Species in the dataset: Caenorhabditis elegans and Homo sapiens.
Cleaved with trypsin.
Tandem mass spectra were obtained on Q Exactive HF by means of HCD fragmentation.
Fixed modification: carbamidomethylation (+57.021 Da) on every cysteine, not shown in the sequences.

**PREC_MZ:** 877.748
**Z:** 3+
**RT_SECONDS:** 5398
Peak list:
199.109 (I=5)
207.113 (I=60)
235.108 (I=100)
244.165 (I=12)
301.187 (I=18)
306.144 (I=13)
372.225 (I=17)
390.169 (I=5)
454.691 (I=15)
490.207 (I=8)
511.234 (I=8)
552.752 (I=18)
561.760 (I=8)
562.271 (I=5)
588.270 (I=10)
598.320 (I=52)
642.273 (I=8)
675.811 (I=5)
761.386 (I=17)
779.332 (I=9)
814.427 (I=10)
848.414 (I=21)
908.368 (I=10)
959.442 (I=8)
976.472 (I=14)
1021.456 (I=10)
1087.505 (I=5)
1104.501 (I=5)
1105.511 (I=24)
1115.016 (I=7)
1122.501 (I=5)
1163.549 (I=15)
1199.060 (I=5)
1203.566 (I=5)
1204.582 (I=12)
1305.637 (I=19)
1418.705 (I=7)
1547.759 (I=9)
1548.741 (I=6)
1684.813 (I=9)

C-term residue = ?
K (lysine).

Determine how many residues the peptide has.
The peptide has 24 residues.

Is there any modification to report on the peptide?
Negative.

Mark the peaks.
199.109 internal PT, 207.113 a2, 235.108 b2, 244.165 y2, 301.187 y3, 306.144 b3, 372.225 y4, 390.169 internal YPE, 598.320 y6, 642.273 internal PTDDNV, 761.386 y7, 848.414 y8, 959.442 y9-NH3, 976.472 y9, 1087.505 y10-H2O, 1105.511 y10, 1115.016 y20++, 1163.549 y21++, 1199.060 y22++, 1204.582 y11, 1305.637 y12, 1418.705 y13, 1547.759 y14, 1684.813 y15

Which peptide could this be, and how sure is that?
{"YAAPTDDNVHEITVEQSYPEAGPK": "99%"}

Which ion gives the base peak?
The ion b2 gives the peak at m/z 235.108; it corresponds to the first 2 residues (YA), charge 1+.